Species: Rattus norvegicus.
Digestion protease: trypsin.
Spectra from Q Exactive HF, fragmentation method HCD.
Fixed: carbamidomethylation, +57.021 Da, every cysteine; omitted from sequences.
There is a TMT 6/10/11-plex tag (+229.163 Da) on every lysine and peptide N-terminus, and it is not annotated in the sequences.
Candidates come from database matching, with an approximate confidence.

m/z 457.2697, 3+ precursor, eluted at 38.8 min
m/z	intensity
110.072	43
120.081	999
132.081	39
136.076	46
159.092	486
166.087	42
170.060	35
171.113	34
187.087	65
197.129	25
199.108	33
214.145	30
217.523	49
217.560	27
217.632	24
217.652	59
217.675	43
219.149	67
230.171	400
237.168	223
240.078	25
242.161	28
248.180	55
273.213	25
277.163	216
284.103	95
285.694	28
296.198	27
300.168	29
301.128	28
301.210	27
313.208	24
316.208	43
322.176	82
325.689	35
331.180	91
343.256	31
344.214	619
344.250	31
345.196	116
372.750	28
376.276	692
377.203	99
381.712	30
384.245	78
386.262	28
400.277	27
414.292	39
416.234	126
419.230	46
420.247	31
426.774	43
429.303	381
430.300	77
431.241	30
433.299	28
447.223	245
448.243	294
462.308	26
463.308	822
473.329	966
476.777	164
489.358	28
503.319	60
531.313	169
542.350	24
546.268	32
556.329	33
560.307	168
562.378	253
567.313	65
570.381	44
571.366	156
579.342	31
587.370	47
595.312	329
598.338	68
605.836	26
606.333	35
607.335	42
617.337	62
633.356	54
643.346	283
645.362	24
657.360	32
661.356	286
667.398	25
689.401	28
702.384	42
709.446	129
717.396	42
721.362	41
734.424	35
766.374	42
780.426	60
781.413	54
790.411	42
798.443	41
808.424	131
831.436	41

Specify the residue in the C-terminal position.
Lysine, written K.

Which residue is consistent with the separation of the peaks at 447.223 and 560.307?
Peak-to-peak difference 113.084; matches leucine or isoleucine (L/I), residue mass 113.084.

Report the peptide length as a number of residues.
It has 8 residues.

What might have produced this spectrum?
GCLTFVSK, 99%

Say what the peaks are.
{"376.276": "y1", "463.308": "y2", "562.378": "y3", "709.446": "y4", "447.223": "b2", "560.307": "b3", "661.356": "b4", "808.424": "b5", "643.346": "b4-H2O", "790.411": "b5-H2O", "419.230": "a2", "633.356": "a4", "780.426": "a5", "120.081": "immonium F", "230.171": "cleaved tag"}

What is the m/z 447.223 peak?
The peak at m/z 447.223 is assigned to b2, which represents the first 2 residues (GC), charge 1+.

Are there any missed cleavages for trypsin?
None.

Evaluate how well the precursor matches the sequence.
Theory gives m/z 457.2686; the error is then +2.3 ppm.